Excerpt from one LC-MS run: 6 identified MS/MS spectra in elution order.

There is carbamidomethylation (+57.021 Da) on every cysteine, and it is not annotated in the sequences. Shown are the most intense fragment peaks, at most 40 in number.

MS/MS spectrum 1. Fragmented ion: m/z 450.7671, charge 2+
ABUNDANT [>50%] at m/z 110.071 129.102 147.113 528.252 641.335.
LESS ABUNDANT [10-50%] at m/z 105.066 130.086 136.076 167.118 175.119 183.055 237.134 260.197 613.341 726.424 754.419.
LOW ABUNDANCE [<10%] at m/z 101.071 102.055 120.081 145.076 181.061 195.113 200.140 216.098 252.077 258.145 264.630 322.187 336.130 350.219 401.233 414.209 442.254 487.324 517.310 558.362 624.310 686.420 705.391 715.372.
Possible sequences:
#1 RQENLLK	fairly confident
Mods: none
Source protein: Golgin subfamily A member 4 (GOLGA4, Q13439)
Location: 290-296
Species: Homo sapiens
Residues whose order the peaks leave open: R1-E3
Annotated peaks: 101.071 = imm. Q | 102.055 = imm. E | 129.102 = y1-H2O | 130.086 = y1-NH3 | 147.113 = y1 | 260.197 = y2 | 264.630 = b4^2 | 414.209 = b3 | 442.254 = parent-NH3^2 | 487.324 = y4 | 528.252 = b4 | 613.341 = a5 | 624.310 = b5-NH3 | 641.335 = b5 | 726.424 = a6 | 754.419 = b6

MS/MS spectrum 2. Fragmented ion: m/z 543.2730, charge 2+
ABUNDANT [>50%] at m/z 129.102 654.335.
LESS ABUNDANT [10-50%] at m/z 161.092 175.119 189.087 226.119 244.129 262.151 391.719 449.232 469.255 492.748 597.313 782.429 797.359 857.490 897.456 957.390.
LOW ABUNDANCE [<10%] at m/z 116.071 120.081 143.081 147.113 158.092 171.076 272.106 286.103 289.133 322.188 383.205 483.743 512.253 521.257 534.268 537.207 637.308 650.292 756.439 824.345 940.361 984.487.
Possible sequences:
#1 TSDKGQFFR	confident
Mods: none
Source protein: Cadherin-5 (CDH5, P33151)
Location: 412-420
Species: Homo sapiens
Residues whose order the peaks leave open: none
Annotated peaks: 120.081 = imm. F | 158.092 = y1-NH3 | 161.092 = a2 | 171.076 = b2-H2O | 175.119 = y1 | 189.087 = b2 | 244.129 = int. DK | 286.103 = b3-H2O | 322.188 = y2 | 383.205 = y6-NH3^2 | 391.719 = y6^2 | 449.232 = y7^2 | 469.255 = y3 | 483.743 = y8-H2O^2 | 492.748 = y8^2 | 534.268 = parent-H2O^2 | 597.313 = y4 | 637.308 = y5-NH3 | 654.335 = y5 | 782.429 = y6 | 897.456 = y7 | 984.487 = y8

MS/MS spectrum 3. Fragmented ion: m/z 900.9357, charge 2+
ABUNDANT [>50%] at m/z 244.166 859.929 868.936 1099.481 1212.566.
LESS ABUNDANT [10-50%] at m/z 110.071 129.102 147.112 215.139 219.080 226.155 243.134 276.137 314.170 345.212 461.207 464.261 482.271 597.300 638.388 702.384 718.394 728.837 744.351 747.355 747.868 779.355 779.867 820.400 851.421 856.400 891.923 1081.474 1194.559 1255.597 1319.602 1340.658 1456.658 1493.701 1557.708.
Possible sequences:
#1 LEAM(ox)KLNECVDHTPK	confident
Mods: oxidation on M4
Source protein: Glutathione S-transferase omega-1 (GSTO1, P78417)
Location: 184-198
Species: Homo sapiens
Residues whose order the peaks leave open: L1-E2, N7-E8, C9-V10
Annotated peaks: 110.071 = imm. H | 129.102 = y1-H2O | 147.112 = y1 | 215.139 = a2 | 219.080 = int. AM(ox) | 226.155 = y2-H2O | 243.134 = b2 | 244.166 = y2 | 276.137 = int. M(ox)K | 314.170 = b3 | 345.212 = y3 | 461.207 = b4 | 464.261 = y4-H2O | 482.271 = y4 | 597.300 = y5 | 638.388 = b6-CH4SO | 702.384 = b6 | 728.837 = b12^2 | 744.351 = y12^2 | 747.868 = y13-CH4SO^2 | 779.355 = b13^2 | 779.867 = y13^2 | 856.400 = y7 | 868.936 = parent-CH4SO^2 | 891.923 = parent-H2O^2 | 1081.474 = y9-H2O | 1099.481 = y9 | 1194.559 = y10-H2O | 1212.566 = y10 | 1255.597 = b11-CH4SO | 1319.602 = b11 | 1340.658 = y11 | 1456.658 = b12 | 1493.701 = b13-CH4SO | 1557.708 = b13

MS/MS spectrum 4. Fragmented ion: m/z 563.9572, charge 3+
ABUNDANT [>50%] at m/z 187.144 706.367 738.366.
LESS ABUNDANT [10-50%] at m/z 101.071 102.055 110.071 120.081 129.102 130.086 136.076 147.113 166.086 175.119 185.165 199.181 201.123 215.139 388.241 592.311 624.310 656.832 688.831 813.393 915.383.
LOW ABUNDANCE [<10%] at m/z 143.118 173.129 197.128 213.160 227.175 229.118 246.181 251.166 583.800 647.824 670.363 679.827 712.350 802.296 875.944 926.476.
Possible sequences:
#1 TLVENGEM(ox)ILADGRR	fairly confident
Mods: oxidation on M8
Source protein: von Willebrand factor A domain-containing protein 8 (VWA8, A3KMH1)
Location: 862-876
Species: Homo sapiens
Residues whose order the peaks leave open: T1-L2, N5-D12, G13-R14
Annotated peaks: 102.055 = imm. E | 175.119 = y1 | 185.165 = int. LV-CO | 187.144 = a2 | 197.128 = b2-H2O | 199.181 = int. IL-CO | 201.123 = int. VE-CO | 213.160 = int. LV | 215.139 = b2 | 227.175 = int. IL | 229.118 = int. VE | 388.241 = y3 | 592.311 = y11-CH4SO^2 | 624.310 = y11^2 | 656.832 = y12-CH4SO^2 | 670.363 = y6-NH3 | 679.827 = y12-H2O^2 | 688.831 = y12^2 | 706.367 = y13-CH4SO^2 | 738.366 = y13^2

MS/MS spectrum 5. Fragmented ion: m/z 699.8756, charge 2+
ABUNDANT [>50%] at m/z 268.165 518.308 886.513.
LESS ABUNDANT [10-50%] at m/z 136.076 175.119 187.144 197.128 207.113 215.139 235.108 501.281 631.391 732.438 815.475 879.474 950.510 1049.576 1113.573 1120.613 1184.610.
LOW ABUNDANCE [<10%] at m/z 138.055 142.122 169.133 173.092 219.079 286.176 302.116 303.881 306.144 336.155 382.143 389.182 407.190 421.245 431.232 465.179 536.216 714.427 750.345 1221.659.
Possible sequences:
#1 LTAYAM(ox)TIPFVR	confident
Mods: oxidation on M6
Source protein: Trifunctional enzyme subunit alpha, mitochondrial (HADHA, P40939)
Location: 268-279
Species: Homo sapiens
Residues whose order the peaks leave open: L1-T2, P9-V11
Annotated peaks: 136.076 = imm. Y | 173.092 = int. TA | 175.119 = y1 | 187.144 = a2 | 197.128 = b2-H2O | 207.113 = int. AY-CO | 215.139 = b2 | 219.079 = int. AM(ox) | 235.108 = int. AY | 268.165 = b3-H2O | 286.176 = b3 | 306.144 = int. AYA | 336.155 = int. TAY | 382.143 = int. YAM(ox) | 407.190 = int. TAYA | 431.232 = b4-H2O | 501.281 = y4-NH3 | 518.308 = y4 | 631.391 = y5 | 714.427 = y6-H2O | 732.438 = y6 | 750.345 = b7-H2O | 815.475 = y7-CH4SO | 879.474 = y7 | 886.513 = y8-CH4SO | 950.510 = y8 | 1049.576 = y9-CH4SO | 1113.573 = y9 | 1120.613 = y10-CH4SO | 1184.610 = y10 | 1221.659 = y11-CH4SO

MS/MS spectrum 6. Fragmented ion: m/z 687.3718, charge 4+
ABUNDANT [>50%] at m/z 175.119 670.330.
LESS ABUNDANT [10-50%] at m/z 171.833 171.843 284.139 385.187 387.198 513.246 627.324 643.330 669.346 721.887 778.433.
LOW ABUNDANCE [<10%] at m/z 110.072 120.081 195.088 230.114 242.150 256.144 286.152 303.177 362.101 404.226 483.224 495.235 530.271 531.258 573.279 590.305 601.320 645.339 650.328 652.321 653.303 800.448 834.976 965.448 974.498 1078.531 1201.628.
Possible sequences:
#1 GHLDNISNNLLIGAINIENGKANSVR	fairly confident
Mods: none
Source protein: Aconitate hydratase, mitochondrial (ACO2, Q99798)
Location: 608-633
Species: Homo sapiens
Residues whose order the peaks leave open: G1-H2, L3-I6, S7-N9, G13-I15, N16-I17, E18-V25
Annotated peaks: 110.072 = imm. H | 175.119 = y1 | 195.088 = b2 | 242.150 = int. IGA | 483.224 = b9^2 | 531.258 = b10-NH3^2 | 601.320 = y11^2 | 650.328 = b6 | 721.887 = y14^2 | 778.433 = y15^2 | 834.976 = y16^2 | 965.448 = b9 | 974.498 = y9 | 1078.531 = b10 | 1201.628 = y11

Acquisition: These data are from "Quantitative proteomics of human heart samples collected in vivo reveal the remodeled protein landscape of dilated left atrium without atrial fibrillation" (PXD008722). Species of origin: Homo sapiens. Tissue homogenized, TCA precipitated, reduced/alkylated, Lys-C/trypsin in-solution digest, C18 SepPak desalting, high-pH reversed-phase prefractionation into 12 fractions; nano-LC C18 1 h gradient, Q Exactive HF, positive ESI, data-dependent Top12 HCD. Enzyme: trypsin. Fragment ions were generated by HCD.